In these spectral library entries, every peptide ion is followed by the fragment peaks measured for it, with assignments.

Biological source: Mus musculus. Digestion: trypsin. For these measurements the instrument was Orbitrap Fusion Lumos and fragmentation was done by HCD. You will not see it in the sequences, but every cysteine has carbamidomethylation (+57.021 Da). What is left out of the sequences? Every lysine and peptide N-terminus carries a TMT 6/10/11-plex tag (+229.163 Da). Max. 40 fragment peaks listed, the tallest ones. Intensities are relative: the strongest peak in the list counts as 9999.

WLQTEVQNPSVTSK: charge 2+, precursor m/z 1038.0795
1921.030 ; intensité 594
1659.909 ; intensité 617 "y13+"
1546.824 ; intensité 695 "y12+"
1529.799 ; intensité 559 "y12-NH3+"
1418.767 ; intensité 1196 "y11+"
1412.736 ; intensité 522 "b10+"
1317.720 ; intensité 724 "y10+"
1228.651 ; intensité 3911 "b8+"
1211.625 ; intensité 678 "b8-NH3+"
1200.656 ; intensité 685 "a8+"
1188.677 ; intensité 1393 "y9+"
1114.608 ; intensité 3823 "b7+"
1089.609 ; intensité 1964 "y8+"
1086.613 ; intensité 834 "a7+"
1072.583 ; intensité 849 "y8-NH3+"
1029.566 ; intensité 985 "precursor-NH3++"
1003.577 ; intensité 830
986.550 ; intensité 4150 "b6+"
961.551 ; intensité 3254 "y7+"
958.555 ; intensité 1131 "a6+"
887.482 ; intensité 8119 "b5+"
869.471 ; intensité 927 "b5-H2O+"
859.487 ; intensité 1880 "a5+"
847.508 ; intensité 9999 "y6+"
829.497 ; intensité 840 "y6-H2O+"
758.439 ; intensité 2411 "b4+"
750.456 ; intensité 669 "y5+"
730.445 ; intensité 685 "a4+"
663.423 ; intensité 1395 "y4+"
657.392 ; intensité 4448 "b3+"
629.397 ; intensité 809 "a3+"
564.355 ; intensité 4321 "y3+"
529.334 ; intensité 4321 "b2+"
501.339 ; intensité 834 "a2+"
463.308 ; intensité 2472 "y2+"
416.250 ; intensité 5693 "b1+"
388.255 ; intensité 2224 "a1+"
376.276 ; intensité 1888 "y1+"
230.170 ; intensité 8266 "whole tag"
178.202 ; intensité 978
Est. probability: 0.99

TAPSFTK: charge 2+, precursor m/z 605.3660
1055.607 ; intensité 4394
1053.599 ; intensité 2863
1052.597 ; intensité 2801
1051.601 ; intensité 1824
1037.588 ; intensité 760
980.562 ; intensité 1839
879.515 ; intensité 2164 "y6+"
808.477 ; intensité 6569 "y5+"
711.425 ; intensité 1170 "y4+"
705.413 ; intensité 717
659.357 ; intensité 1839
654.357 ; intensité 630
624.392 ; intensité 1008 "y3+"
596.361 ; intensité 1105 "precursor-H2O++"
587.379 ; intensité 908
586.341 ; intensité 779 "b4+"
574.376 ; intensité 953
573.371 ; intensité 696
492.306 ; intensité 1741
490.364 ; intensité 2488
477.324 ; intensité 1673 "y2+"
473.329 ; intensité 3602
402.255 ; intensité 3018 "b2+"
376.276 ; intensité 9999 "y1+"
374.260 ; intensité 1293 "a2+"
358.229 ; intensité 632
331.218 ; intensité 2971 "b1+"
312.119 ; intensité 871
303.223 ; intensité 971 "a1+"
287.192 ; intensité 813
276.102 ; intensité 926
248.181 ; intensité 697
241.082 ; intensité 1053
230.170 ; intensité 9386 "whole tag"
178.206 ; intensité 3155
178.199 ; intensité 3138
176.160 ; intensité 823
175.119 ; intensité 778
173.149 ; intensité 947
120.081 ; intensité 1262 "Imm-F"
Est. probability: 0.99

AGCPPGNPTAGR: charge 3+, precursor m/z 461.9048
883.428 ; intensité 281 "b7+"
769.393 ; intensité 2181 "b6+"
752.369 ; intensité 378 "y8-NH3+"
672.342 ; intensité 1310 "y7+"
615.318 ; intensité 715 "b4+"
598.292 ; intensité 303 "y6-NH3+"
518.259 ; intensité 9999 "b3+"
501.278 ; intensité 3996 "y5+"
490.264 ; intensité 4301 "a3+"
484.251 ; intensité 564 "y5-NH3+"
483.267 ; intensité 477 "y5-H2O+"
429.088 ; intensité 1097
427.250 ; intensité 1946
416.703 ; intensité 286
404.225 ; intensité 1384 "y4+"
377.222 ; intensité 272
376.276 ; intensité 405
375.255 ; intensité 1899
366.177 ; intensité 727 "int(PPGN)"
359.028 ; intensité 8969
358.229 ; intensité 1296 "b2+"
341.018 ; intensité 1626
321.156 ; intensité 420
303.177 ; intensité 606 "y3+"
301.207 ; intensité 578 "b1+"
291.138 ; intensité 715
273.212 ; intensité 396 "a1+"
269.124 ; intensité 589 "int(PGN)"
262.655 ; intensité 316
252.134 ; intensité 495 "int(PPG)"
251.142 ; intensité 495 "y5++"
230.170 ; intensité 757 "whole tag"
225.043 ; intensité 456
224.103 ; intensité 278
215.113 ; intensité 379 "y2-NH3+"
178.202 ; intensité 3957
175.119 ; intensité 944 "y1+"
167.055 ; intensité 705
158.092 ; intensité 591 "y1-NH3+"
149.045 ; intensité 942
Est. probability: 0.99

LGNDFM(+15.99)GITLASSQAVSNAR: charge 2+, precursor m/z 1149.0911
1892.934 ; intensité 1042
1721.868 ; intensité 663
1606.843 ; intensité 2298
1605.842 ; intensité 1332
1604.835 ; intensité 428 "y16-CH4SO+"
1458.770 ; intensité 781
1444.677 ; intensité 375
1375.737 ; intensité 961
1374.730 ; intensité 540 "y14+"
1315.726 ; intensité 380
1205.631 ; intensité 969
1142.583 ; intensité 538
1118.095 ; intensité 9999
1117.091 ; intensité 697 "precursor-CH4SO++"
1109.090 ; intensité 1216
1104.582 ; intensité 881
1103.580 ; intensité 474 "y11+"
1029.557 ; intensité 419 "b8-CH4SO+"
1001.560 ; intensité 429
991.497 ; intensité 535
990.494 ; intensité 383 "y10+"
920.460 ; intensité 564
919.461 ; intensité 418 "y9+"
917.476 ; intensité 753
916.473 ; intensité 583 "b7-CH4SO+"
833.430 ; intensité 415
832.428 ; intensité 364 "y8+"
776.415 ; intensité 668 "b5+"
748.419 ; intensité 1732 "a5+"
629.346 ; intensité 3933 "b4+"
514.318 ; intensité 644 "b3+"
486.324 ; intensité 424 "a3+"
447.231 ; intensité 384 "y4+"
400.276 ; intensité 488 "b2+"
343.254 ; intensité 855 "b1+"
315.259 ; intensité 976 "a1+"
230.170 ; intensité 3554 "whole tag"
178.207 ; intensité 449
178.201 ; intensité 4379
175.119 ; intensité 787 "y1+"
Est. probability: 0.99

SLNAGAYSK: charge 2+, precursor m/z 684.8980
1213.671 ; intensité 7420
1210.660 ; intensité 5934
1196.650 ; intensité 1150
1193.639 ; intensité 955
1139.624 ; intensité 2691
1052.594 ; intensité 2641 "y8+"
1011.531 ; intensité 1233
993.520 ; intensité 987 "b8+"
950.477 ; intensité 794
939.509 ; intensité 3692 "y7+"
906.487 ; intensité 2725 "b7+"
878.490 ; intensité 1203 "a7+"
825.467 ; intensité 3216 "y6+"
754.429 ; intensité 4029 "y5+"
743.424 ; intensité 4065 "b6+"
715.430 ; intensité 1467 "a6+"
697.409 ; intensité 1766 "y4+"
676.385 ; intensité 2219 "precursor-NH3++"
675.894 ; intensité 1718 "precursor-H2O++"
672.388 ; intensité 2872 "b5+"
656.415 ; intensité 778
652.893 ; intensité 1005
626.371 ; intensité 3488 "y3+"
615.367 ; intensité 2335 "b4+"
587.371 ; intensité 1609 "a4+"
560.398 ; intensité 1053
544.330 ; intensité 3803 "b3+"
516.334 ; intensité 828 "a3+"
463.308 ; intensité 3030 "y2+"
447.313 ; intensité 3587
430.287 ; intensité 2672 "b2+"
402.292 ; intensité 1373 "a2+"
376.276 ; intensité 5461 "y1+"
332.109 ; intensité 798
317.202 ; intensité 4144 "b1+"
289.208 ; intensité 1416 "a1+"
230.170 ; intensité 9999 "whole tag"
216.051 ; intensité 877
178.203 ; intensité 6704
120.081 ; intensité 1000
Est. probability: 0.99

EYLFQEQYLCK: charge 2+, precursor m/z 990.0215
1825.915 ; intensité 1586
1824.915 ; intensité 1091
1821.901 ; intensité 1585
1621.823 ; intensité 1443
1458.766 ; intensité 1466
1345.681 ; intensité 2648
1344.677 ; intensité 1340 "y8+"
1331.651 ; intensité 1923
1330.647 ; intensité 1055 "b8+"
1303.652 ; intensité 1109
1198.614 ; intensité 1600 "y7+ isotope"
1197.610 ; intensité 1370 "y7+"
1168.587 ; intensité 3469 "b7+ isotope"
1167.585 ; intensité 2461 "b7+"
1070.556 ; intensité 2061 "y6+ isotope"
1069.552 ; intensité 1743 "y6+"
1040.529 ; intensité 3400
1039.527 ; intensité 2357 "b6+"
1012.537 ; intensité 1063
940.510 ; intensité 2044 "y5+"
923.487 ; intensité 1121 "y5-NH3+"
910.485 ; intensité 3205 "b5+"
812.453 ; intensité 2548 "y4+"
799.453 ; intensité 1076
782.428 ; intensité 3744 "b4+"
754.432 ; intensité 1129 "a4+"
649.390 ; intensité 3729 "y3+"
635.360 ; intensité 6656 "b3+"
607.365 ; intensité 2142 "a3+"
536.306 ; intensité 6440 "y2+"
522.276 ; intensité 8873 "b2+"
494.281 ; intensité 3613 "a2+"
376.276 ; intensité 5859 "y1+"
359.213 ; intensité 8441 "b1+"
331.218 ; intensité 3060 "a1+"
230.170 ; intensité 9999 "whole tag"
178.205 ; intensité 3768
178.198 ; intensité 1883
136.076 ; intensité 1002 "Imm-Y"
120.081 ; intensité 1007 "Imm-F"
Est. probability: 0.99